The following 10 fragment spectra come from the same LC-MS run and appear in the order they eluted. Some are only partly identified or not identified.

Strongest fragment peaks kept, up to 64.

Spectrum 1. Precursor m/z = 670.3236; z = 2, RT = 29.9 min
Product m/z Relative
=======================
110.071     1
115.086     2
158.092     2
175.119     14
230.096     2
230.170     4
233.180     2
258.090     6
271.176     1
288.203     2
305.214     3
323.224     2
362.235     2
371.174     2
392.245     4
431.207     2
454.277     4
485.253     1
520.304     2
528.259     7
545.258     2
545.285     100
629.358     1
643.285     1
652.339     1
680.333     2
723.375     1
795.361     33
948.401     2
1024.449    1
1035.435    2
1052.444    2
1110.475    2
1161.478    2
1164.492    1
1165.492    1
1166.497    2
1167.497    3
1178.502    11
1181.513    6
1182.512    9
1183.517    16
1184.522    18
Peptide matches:
1. (+304.21)-SQC(+57.02)DPC(+57.02)LR | very strong, 99%
Error: -1.4 ppm
Cleavage: one end was not made by the enzyme
Peaks accounted for:
- 545.285: y4
- 795.361: b4
- 175.119: y1
- 528.259: y4-17
- 258.090: int(PC(+57.02))
- 392.245: b1
- 305.214: intact tag
- 288.203: y2
- 230.096: int(PC(+57.02)-28)
- 680.333: b3
- 431.207: y3-17
- 158.092: y1-17
- 1052.444: b6
- 520.304: b2
- 371.174: int(PC(+57.02)L)
- 948.401: y7
- 652.339: a3
- 1024.449: a6
- 271.176: y2-17
- 643.285: y5-17

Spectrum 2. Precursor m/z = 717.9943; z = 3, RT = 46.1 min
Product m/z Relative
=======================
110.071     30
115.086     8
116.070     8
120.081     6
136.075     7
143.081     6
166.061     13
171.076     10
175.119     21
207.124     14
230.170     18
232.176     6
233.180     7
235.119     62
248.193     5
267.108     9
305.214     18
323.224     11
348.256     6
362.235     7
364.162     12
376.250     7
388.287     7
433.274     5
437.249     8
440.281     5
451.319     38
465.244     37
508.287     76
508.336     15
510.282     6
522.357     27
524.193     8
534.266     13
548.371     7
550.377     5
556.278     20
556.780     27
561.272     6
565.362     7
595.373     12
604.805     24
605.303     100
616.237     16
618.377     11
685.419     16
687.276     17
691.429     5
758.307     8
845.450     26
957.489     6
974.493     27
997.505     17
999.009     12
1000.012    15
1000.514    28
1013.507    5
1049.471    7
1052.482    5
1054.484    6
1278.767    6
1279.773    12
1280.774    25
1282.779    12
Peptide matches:
1. (+304.21)-C(+57.02)C(+47.98)AAADPHEC(+57.02)YAK(+304.21) | strong, 90%
Error: -3.2 ppm
Peaks accounted for:
- 451.319: y1
- 465.244: b1
- 110.071: immonium H
- 556.780: y6^2+ isotope
- 522.357: y2
- 974.493: y5
- 845.450: y4
- 604.805: y7^2+
- 556.278: y6^2+
- 305.214: intact tag
- 687.276: b3
- 616.237: b2
- 685.419: y3
- 364.162: int(PHE)
- 524.193: int(PHEC(+57.02))
- 437.249: a1
- 758.307: b4
- 136.075: immonium Y

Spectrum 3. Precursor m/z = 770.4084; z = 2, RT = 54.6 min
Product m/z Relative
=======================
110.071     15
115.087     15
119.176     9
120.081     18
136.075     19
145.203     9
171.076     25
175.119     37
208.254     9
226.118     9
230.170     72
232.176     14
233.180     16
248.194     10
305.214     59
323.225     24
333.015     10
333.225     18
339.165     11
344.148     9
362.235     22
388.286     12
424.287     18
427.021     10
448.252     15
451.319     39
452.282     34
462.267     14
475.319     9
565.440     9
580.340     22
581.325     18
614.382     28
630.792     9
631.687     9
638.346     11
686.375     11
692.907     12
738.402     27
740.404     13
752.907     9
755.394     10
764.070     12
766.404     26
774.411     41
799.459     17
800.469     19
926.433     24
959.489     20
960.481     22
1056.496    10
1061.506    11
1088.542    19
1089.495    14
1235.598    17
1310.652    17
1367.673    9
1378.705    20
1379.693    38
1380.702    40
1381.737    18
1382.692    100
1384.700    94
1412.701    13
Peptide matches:
1. (+304.21)-FQ(+0.98)GQC(+57.02)YK(+304.21) | strong, 95%
Error: -1.7 ppm
Peaks accounted for:
- 305.214: intact tag
- 774.411: y3
- 451.319: y1
- 452.282: b1
- 614.382: y2
- 766.404: b4
- 926.433: b5
- 959.489: y5
- 136.075: immonium Y
- 1088.542: y6
- 581.325: b2
- 120.081: immonium F
- 424.287: a1
- 1089.495: b6
- 638.346: b3
- 1061.506: a6

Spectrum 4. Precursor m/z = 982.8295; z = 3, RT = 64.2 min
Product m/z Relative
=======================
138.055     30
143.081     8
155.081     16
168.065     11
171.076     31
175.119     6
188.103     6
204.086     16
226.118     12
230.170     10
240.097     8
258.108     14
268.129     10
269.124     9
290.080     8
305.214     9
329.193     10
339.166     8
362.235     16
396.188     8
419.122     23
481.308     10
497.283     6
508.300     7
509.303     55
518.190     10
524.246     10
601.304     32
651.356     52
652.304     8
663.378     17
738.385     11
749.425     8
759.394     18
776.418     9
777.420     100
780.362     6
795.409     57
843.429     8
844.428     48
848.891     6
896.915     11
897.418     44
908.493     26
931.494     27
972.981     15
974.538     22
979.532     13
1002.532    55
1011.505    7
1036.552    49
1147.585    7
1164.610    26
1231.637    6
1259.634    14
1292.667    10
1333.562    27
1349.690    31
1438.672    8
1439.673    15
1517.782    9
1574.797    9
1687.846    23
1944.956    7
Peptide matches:
1. (+304.21)-GFPGNPGAP(+15.99)GSP(+15.99)GPAGQQGAIGSPGPAGPR | moderate, 70%
2. another sequence or form | very weak, 30%
Peaks accounted for:
- 777.420: b5
- 795.409: y9
- 509.303: b2
- 1002.532: b8
- 651.356: y7
- 1036.552: y12
- 844.428: y19^2+
- 171.076: int(P(+15.99)G)
- 1349.690: y15
- 931.494: b7
- 1164.610: y13
- 908.493: y10
- 1687.846: y19
- 974.538: a8
- 759.394: y17^2+
- 663.378: b4
- 155.081: int(PG)
- 362.235: b1
- 972.981: y22^2+
- 1259.634: b11
- 258.108: int(P(+15.99)GS)
- 979.532: y11
- 226.118: int(PGA)
- 738.385: y8
- 524.246: int(P(+15.99)GPAGQ)
- 1292.667: y14
- 329.193: y3
- 481.308: a2
- 268.129: int(P(+15.99)GP)
- 269.124: int(PGN)
- 305.214: intact tag
- 1574.797: y18
- 1517.782: y17
- 240.097: int(P(+15.99)GS-18)
- 396.188: int(PGAP(+15.99)G)
- 143.081: int(P(+15.99)G-28)
- 339.166: int(PGAP(+15.99))
- 749.425: a5
- 1944.956: y22
- 1147.585: y13-17
- 1231.637: a11
- 175.119: y1
- 497.283: y5

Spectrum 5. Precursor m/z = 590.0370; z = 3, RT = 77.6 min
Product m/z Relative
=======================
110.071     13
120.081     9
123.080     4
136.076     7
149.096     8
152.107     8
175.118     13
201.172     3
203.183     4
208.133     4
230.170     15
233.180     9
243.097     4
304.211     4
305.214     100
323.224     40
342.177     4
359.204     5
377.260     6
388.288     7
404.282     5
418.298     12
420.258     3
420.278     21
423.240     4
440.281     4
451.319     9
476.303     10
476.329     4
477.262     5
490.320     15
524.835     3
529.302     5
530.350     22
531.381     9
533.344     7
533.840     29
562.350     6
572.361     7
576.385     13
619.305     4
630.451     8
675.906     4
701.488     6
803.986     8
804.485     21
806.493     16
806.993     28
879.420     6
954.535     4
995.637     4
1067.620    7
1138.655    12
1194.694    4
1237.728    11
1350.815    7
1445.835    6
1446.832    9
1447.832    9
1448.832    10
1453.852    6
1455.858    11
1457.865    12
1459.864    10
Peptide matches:
1. (+304.21)-LIVALM(+31.99)K(+304.21)PSR | weak, 40%
2. another sequence or form | weak, 60%
Peaks accounted for:
- 305.214: intact tag
- 175.118: y1
- 418.298: b1
- 1138.655: y7
- 1237.728: y8
- 531.381: b2
- 630.451: b3
- 1350.815: y9
- 1067.620: y6
- 701.488: b4
- 359.204: y3
- 342.177: y3-17
- 675.906: y9^2+
- 954.535: y5

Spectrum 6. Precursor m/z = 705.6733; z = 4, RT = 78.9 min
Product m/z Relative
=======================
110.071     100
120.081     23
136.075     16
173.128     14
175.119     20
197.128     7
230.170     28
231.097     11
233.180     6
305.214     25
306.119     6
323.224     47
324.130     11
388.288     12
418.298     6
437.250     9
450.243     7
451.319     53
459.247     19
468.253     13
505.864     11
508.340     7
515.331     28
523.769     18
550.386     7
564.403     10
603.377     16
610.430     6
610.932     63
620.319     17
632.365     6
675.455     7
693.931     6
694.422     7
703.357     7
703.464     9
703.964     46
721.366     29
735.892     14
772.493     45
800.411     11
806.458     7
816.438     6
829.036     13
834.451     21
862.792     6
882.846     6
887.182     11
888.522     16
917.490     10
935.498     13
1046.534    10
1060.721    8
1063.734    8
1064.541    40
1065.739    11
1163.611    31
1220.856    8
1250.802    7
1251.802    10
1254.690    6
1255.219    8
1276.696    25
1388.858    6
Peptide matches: not identified

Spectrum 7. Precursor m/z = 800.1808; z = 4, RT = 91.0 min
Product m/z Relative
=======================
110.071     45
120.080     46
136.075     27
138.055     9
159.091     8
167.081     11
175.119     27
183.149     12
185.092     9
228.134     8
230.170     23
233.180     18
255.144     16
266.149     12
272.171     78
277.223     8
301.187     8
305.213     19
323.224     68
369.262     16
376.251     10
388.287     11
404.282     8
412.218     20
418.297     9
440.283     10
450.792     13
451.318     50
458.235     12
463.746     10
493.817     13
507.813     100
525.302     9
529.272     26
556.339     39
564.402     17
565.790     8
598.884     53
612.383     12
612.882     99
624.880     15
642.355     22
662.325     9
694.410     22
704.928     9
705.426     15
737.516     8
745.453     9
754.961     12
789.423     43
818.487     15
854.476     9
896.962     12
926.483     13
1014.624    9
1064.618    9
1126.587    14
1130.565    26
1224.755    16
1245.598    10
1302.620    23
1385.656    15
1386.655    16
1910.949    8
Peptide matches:
1. (+304.21)-K(+304.21)YNPIPSVQLM(+15.99)GN(+0.98)GFHFLAGEPR | strong, 90%
Error: -1.5 ppm
Peaks accounted for:
- 507.813: b3^2+
- 612.882: b5^2+
- 272.171: y2
- 120.080: immonium F
- 110.071: immonium H
- 789.423: y7
- 556.339: b4^2+
- 136.075: immonium Y
- 175.119: y1
- 1130.565: y10
- 529.272: y5
- 1302.620: y12
- 642.355: y6
- 412.218: int(PSVQ)
- 305.213: intact tag
- 255.144: y2-17
- 1224.755: b5
- 1386.655: y13-64 isotope
- 369.262: b1^2+
- 705.426: b7^2+ isotope
- 818.487: b9^2+
- 1385.656: y13-64
- 450.792: b2^2+
- 926.483: y8
- 458.235: y4
- 167.081: int(PS-18)
- 1245.598: y11
- 463.746: y8^2+
- 525.302: int(PSVQL)
- 1014.624: b3
- 745.453: b8-18^2+
- 185.092: int(PS)
- 704.928: b7^2+
- 228.134: int(VQ)
- 565.790: y10^2+
- 737.516: b1

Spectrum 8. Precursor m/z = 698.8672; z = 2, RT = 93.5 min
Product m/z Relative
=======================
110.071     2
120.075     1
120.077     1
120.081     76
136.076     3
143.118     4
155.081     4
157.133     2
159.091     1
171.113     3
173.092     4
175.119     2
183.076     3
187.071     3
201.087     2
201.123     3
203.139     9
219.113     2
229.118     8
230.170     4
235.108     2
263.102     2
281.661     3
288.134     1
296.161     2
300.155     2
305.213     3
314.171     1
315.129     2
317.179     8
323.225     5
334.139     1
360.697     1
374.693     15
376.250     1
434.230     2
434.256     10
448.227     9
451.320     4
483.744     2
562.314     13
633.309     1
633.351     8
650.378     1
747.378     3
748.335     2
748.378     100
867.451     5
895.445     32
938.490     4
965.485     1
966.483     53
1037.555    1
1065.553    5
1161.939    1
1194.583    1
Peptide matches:
1. (+304.21)-EQADFAVEAL | very strong, 99%
Error: -0.6 ppm
Cleavage: one end was not made by the enzyme
Peaks accounted for:
- 748.378: b4
- 120.081: immonium F
- 966.483: b6
- 895.445: b5
- 562.314: b2
- 434.256: b1
- 203.139: y2
- 229.118: int(VE)
- 633.351: b3
- 867.451: a5
- 1065.553: b7
- 143.118: int(AV-28)
- 173.092: int(EA-28)
- 938.490: a6
- 201.123: int(VE-28)
- 305.213: intact tag
- 183.076: int(EA-18)
- 171.113: int(AV)
- 187.071: int(AD)
- 235.108: int(DF-28)
- 201.087: int(EA)
- 300.155: int(AVE)
- 315.129: int(QAD)
- 219.113: int(FA)
- 263.102: int(DF)
- 314.171: y3-18
- 334.139: int(ADF)
- 1037.555: a7
- 1194.583: b8

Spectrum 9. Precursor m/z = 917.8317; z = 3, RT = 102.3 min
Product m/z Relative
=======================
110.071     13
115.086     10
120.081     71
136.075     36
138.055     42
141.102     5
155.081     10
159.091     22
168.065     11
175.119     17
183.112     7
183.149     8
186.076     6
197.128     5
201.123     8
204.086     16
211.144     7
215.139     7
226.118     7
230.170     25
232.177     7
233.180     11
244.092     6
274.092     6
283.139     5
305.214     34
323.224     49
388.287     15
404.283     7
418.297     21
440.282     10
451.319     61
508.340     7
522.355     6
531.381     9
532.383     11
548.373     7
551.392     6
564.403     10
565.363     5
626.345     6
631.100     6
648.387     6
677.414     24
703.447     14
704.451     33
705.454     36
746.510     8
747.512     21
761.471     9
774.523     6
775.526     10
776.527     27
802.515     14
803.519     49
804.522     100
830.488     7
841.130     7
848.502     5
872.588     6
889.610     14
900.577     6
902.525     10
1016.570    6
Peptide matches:
1. (+304.21)-ETLISWLQAQM(+15.99)LN(+0.98)PQPEK(+304.21) | very weak, 20%
2. (+304.21)-ETLISWLQ(+0.98)AQM(+15.99)LNPQPEK(+304.21) | very weak, 10%
3. (+304.21)-ETLISWLQAQ(+0.98)M(+15.99)LNPQPEK(+304.21) | very weak, 10%
4. another sequence or form | weak, 60%
Peaks accounted for (best match):
- 451.319: y1
- 305.214: intact tag
- 677.414: y3
- 159.091: immonium W
- 902.525: y5
- 761.471: b4
- 830.488: b5-18
- 648.387: b3
- 1016.570: b6-18
- 848.502: b5

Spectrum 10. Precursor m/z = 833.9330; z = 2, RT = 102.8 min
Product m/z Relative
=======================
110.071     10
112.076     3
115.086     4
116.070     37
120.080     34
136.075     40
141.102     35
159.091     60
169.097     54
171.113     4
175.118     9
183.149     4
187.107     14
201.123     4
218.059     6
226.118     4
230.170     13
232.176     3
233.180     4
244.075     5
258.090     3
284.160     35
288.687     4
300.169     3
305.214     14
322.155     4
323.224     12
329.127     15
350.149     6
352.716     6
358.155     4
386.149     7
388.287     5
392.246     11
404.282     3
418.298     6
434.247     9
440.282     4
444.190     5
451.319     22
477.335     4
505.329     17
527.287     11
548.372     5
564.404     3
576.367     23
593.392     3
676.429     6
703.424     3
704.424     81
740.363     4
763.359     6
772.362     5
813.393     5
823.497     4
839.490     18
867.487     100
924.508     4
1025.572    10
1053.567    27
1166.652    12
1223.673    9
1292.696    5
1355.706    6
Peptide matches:
1. (+304.21)-SIAQYWLGC(+57.02)PAP | very strong, 99%
Error: +0.3 ppm
Cleavage: one end was not made by the enzyme
Peaks accounted for:
- 867.487: b5
- 704.424: b4
- 159.091: immonium W
- 169.097: y2-18
- 136.075: immonium Y
- 116.070: y1
- 284.160: y3
- 1053.567: b6
- 576.367: b3
- 839.490: a5
- 505.329: b2
- 329.127: int(C(+57.02)PA)
- 305.214: intact tag
- 187.107: y2
- 1166.652: b7
- 392.246: b1
- 1025.572: a6
- 1223.673: b8
- 386.149: int(GC(+57.02)PA)
- 218.059: int(GC(+57.02))
- 350.149: int(YW)
- 676.429: a4
- 548.372: a3
- 444.190: y4
- 477.335: a2
- 322.155: int(YW-28)
- 171.113: int(LG)
- 300.169: int(WL)
- 258.090: int(C(+57.02)P)

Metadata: Sample origin: Homo sapiens. Enzymatic digestion was performed using trypsin. MS instrument: Orbitrap Exploris 480 | fragmentation: HCD.